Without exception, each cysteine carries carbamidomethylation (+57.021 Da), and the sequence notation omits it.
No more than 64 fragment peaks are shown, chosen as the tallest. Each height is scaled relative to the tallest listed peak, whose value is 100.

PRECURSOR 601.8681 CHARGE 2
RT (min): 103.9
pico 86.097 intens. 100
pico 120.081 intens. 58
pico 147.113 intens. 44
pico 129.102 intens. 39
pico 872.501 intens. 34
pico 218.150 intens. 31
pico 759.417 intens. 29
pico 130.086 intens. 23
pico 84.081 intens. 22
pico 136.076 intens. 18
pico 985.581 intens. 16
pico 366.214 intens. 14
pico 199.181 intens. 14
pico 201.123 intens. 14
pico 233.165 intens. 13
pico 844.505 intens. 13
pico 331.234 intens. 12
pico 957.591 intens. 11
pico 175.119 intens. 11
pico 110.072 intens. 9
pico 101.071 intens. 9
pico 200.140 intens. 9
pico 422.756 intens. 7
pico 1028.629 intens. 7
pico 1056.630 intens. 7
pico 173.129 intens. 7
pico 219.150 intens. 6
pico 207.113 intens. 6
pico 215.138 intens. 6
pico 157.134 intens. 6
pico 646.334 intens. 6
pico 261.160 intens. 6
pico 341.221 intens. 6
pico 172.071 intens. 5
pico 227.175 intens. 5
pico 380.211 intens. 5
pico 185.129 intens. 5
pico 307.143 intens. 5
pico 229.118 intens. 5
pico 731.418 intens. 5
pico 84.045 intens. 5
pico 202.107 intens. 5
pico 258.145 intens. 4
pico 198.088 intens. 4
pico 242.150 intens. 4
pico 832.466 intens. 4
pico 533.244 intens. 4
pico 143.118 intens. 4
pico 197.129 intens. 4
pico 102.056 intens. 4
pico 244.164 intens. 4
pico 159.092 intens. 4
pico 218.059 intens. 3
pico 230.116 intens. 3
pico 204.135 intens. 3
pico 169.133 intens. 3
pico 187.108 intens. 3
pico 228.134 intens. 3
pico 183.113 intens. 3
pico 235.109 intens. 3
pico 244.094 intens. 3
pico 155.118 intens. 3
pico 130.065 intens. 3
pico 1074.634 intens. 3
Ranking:
* FGGRDILILAK	99%
Formula: C56H95N15O14; Calculated mass: 1201.7183 Da; Backbone bonds with an ion: 6 of 10; From protein: Small ribosomal subunit protein eS7 (rps-7, Q23312); Organism: Caenorhabditis elegans; Order not shown by the fragments: F1-D5
Annotation:
pico 86.097 intens. 100 <immonium L/I>
pico 120.081 intens. 58 <immonium F>
pico 147.113 intens. 44 <y1>
pico 129.102 intens. 39 <y1-H2O>
pico 872.501 intens. 34 <b8>
pico 218.150 intens. 31 <y2>
pico 759.417 intens. 29 <b7>
pico 130.086 intens. 23 <y1-NH3>
pico 84.081 intens. 22 <immonium K-NH3>
pico 136.076 intens. 18 <none>
pico 985.581 intens. 16 <b9>
pico 366.214 intens. 14 <none>
pico 199.181 intens. 14 <internal IL-CO>
pico 201.123 intens. 14 <y2-NH3>
pico 233.165 intens. 13 <none>
pico 844.505 intens. 13 <a8>
pico 331.234 intens. 12 <y3>
pico 957.591 intens. 11 <a9>
pico 175.119 intens. 11 <none>
pico 110.072 intens. 9 <none>
pico 101.071 intens. 9 <none>
pico 200.140 intens. 9 <y2-H2O>
pico 422.756 intens. 7 <none>
pico 1028.629 intens. 7 <a10>
pico 1056.630 intens. 7 <b10>
pico 173.129 intens. 7 <none>
pico 219.150 intens. 6 <none>
pico 207.113 intens. 6 <none>
pico 215.138 intens. 6 <none>
pico 157.134 intens. 6 <internal LA-CO>
pico 646.334 intens. 6 <b6>
pico 261.160 intens. 6 <none>
pico 341.221 intens. 6 <none>
pico 172.071 intens. 5 <none>
pico 227.175 intens. 5 <internal IL>
pico 380.211 intens. 5 <b7^2>
pico 185.129 intens. 5 <internal LA>
pico 307.143 intens. 5 <none>
pico 229.118 intens. 5 <internal DI>
pico 731.418 intens. 5 <a7>
pico 84.045 intens. 5 <none>
pico 202.107 intens. 5 <none>
pico 258.145 intens. 4 <none>
pico 198.088 intens. 4 <none>
pico 242.150 intens. 4 <none>
pico 832.466 intens. 4 <none>
pico 533.244 intens. 4 <b5>
pico 143.118 intens. 4 <none>
pico 197.129 intens. 4 <none>
pico 102.056 intens. 4 <none>
pico 244.164 intens. 4 <none>
pico 159.092 intens. 4 <none>
pico 218.059 intens. 3 <none>
pico 230.116 intens. 3 <none>
pico 204.135 intens. 3 <none>
pico 169.133 intens. 3 <none>
pico 187.108 intens. 3 <none>
pico 228.134 intens. 3 <none>
pico 183.113 intens. 3 <none>
pico 235.109 intens. 3 <none>
pico 244.094 intens. 3 <none>
pico 155.118 intens. 3 <none>
pico 130.065 intens. 3 <none>
pico 1074.634 intens. 3 <none>

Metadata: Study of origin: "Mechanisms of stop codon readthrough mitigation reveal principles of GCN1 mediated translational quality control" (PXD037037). Organisms in this study: Caenorhabditis elegans and Homo sapiens. The proteins had been digested by trypsin. Fragmentation by HCD; spectra measured on Q Exactive HF.